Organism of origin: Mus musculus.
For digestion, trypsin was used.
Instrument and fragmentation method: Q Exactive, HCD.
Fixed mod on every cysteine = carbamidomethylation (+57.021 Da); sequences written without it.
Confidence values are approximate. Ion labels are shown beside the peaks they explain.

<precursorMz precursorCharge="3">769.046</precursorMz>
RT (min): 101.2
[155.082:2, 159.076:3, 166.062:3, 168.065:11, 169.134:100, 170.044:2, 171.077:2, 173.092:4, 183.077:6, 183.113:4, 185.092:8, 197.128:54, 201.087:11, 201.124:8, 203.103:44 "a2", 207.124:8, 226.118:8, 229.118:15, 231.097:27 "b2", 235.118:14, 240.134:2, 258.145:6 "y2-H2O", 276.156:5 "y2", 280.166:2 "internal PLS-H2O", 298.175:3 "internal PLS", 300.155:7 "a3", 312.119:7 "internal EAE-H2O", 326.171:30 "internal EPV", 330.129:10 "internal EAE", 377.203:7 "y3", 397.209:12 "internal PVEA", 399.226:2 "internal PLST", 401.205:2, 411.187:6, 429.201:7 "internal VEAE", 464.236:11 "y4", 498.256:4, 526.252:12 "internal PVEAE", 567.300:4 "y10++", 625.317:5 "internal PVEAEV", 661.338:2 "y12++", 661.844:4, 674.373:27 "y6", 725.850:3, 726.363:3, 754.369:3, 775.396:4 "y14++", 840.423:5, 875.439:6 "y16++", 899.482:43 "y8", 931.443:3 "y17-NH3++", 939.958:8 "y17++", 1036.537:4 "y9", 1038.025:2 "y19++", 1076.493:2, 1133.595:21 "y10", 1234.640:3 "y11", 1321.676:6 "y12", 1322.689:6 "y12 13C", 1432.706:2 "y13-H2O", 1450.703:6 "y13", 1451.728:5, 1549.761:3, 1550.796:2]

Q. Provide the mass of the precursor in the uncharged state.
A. (m/z − 1.00728) × 3 = 2304.116 Da.

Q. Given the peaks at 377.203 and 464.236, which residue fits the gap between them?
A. Spacing 87.033 -> serine (S), residue mass 87.032.

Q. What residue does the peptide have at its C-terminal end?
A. It is lysine (K).

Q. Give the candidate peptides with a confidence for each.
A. TEPVEAEVESTPHPQPLSTEK
Certainty: 99%